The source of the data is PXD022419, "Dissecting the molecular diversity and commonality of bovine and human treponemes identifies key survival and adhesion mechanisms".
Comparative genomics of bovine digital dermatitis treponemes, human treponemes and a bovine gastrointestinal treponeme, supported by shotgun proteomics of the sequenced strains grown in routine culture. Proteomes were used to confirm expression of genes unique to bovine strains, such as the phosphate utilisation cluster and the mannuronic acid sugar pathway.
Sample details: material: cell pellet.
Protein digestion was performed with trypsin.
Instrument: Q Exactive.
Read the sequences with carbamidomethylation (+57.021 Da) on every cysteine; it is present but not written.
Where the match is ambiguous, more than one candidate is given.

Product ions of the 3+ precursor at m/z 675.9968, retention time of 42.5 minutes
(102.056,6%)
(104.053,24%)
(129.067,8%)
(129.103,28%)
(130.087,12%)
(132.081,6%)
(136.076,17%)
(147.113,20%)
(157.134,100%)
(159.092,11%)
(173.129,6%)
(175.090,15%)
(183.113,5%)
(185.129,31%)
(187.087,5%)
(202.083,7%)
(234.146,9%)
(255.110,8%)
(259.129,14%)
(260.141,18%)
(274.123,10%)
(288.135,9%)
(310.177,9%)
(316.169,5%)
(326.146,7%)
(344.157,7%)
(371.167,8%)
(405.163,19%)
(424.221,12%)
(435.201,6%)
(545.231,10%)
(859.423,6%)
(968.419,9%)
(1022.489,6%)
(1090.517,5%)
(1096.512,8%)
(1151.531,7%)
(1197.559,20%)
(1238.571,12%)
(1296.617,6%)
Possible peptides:
1. AIMAANSAVTKDNWENYK (prob. 0.99)
Elemental formula: C88H136N24O29S
Theoretical neutral mass: 2024.9626 Da
Bonds covered: 9 of 17
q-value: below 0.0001
Order not shown by the fragments: A1-I2, A4-A8, D12-E15
Marked peaks:
147.11  y1
310.18  y2
424.22  y3
968.42  y7
1096.51  y8
1197.56  y9
1296.62  y10
185.13  b2
316.17  b3
129.10  y1-H2O
130.09  y1-NH3
157.13  a2
202.08  int. NS
274.12  int. MAA
344.16  int. AANS
102.06  imm E
104.05  imm M
136.08  imm Y
159.09  imm W